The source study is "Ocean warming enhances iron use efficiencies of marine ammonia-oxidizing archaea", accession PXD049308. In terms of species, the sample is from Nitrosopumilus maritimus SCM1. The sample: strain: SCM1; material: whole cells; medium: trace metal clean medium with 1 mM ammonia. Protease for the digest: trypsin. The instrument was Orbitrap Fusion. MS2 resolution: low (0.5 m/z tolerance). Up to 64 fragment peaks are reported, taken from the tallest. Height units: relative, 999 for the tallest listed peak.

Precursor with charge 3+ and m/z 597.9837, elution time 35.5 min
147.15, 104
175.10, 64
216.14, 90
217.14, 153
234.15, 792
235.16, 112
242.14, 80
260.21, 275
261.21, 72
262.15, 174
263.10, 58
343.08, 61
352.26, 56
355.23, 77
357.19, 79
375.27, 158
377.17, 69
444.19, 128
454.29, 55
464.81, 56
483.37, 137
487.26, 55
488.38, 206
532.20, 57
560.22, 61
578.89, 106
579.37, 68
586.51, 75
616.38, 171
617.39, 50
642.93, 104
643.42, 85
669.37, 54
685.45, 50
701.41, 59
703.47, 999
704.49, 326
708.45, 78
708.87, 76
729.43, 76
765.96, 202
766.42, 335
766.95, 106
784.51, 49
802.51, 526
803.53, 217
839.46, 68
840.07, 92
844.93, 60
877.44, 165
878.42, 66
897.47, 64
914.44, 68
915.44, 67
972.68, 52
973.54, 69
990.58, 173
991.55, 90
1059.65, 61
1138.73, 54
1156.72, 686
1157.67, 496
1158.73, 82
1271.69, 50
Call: NFDMKPSGIVSQLDLK
Confidence in the match: 99%
Modifications: none; Molecular formula: C79H130N20O25S; Precursor error: +3.1 ppm; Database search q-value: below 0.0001; Organism: Nitrosopumilus maritimus; Neutral mass: 1790.929 Da
Ions assigned:
147.15, 104 (y1)
175.10, 64 (?)
216.14, 90 (?)
217.14, 153 (?)
234.15, 792 (a2)
235.16, 112 (?)
242.14, 80 (y2-H2O)
260.21, 275 (y2)
261.21, 72 (?)
262.15, 174 (b2)
263.10, 58 (?)
343.08, 61 (?)
352.26, 56 (y6(2+))
355.23, 77 (?)
357.19, 79 (y3-H2O)
375.27, 158 (y3)
377.17, 69 (b3)
444.19, 128 (?)
454.29, 55 (?)
464.81, 56 (?)
483.37, 137 (?)
487.26, 55 (?)
488.38, 206 (y4)
532.20, 57 (?)
560.22, 61 (?)
578.89, 106 (y11(2+))
579.37, 68 (?)
586.51, 75 (?)
616.38, 171 (y5)
617.39, 50 (y5+i)
642.93, 104 (y12(2+))
643.42, 85 (?)
669.37, 54 (?)
685.45, 50 (y6-H2O)
701.41, 59 (?)
703.47, 999 (y6)
704.49, 326 (y6+i)
708.45, 78 (y13(2+))
708.87, 76 (?)
729.43, 76 (?)
765.96, 202 (y14(2+))
766.42, 335 (?)
766.95, 106 (?)
784.51, 49 (y7-H2O)
802.51, 526 (y7)
803.53, 217 (y7+i)
839.46, 68 (y15(2+))
840.07, 92 (?)
844.93, 60 (?)
877.44, 165 (b8)
878.42, 66 (b8+i)
897.47, 64 (?)
914.44, 68 (?)
915.44, 67 (?)
972.68, 52 (y9)
973.54, 69 (?)
990.58, 173 (b9)
991.55, 90 (b9+i)
1059.65, 61 (y10)
1138.73, 54 (y11-H2O)
1156.72, 686 (y11)
1157.67, 496 (y11+i)
1158.73, 82 (?)
1271.69, 50 (?)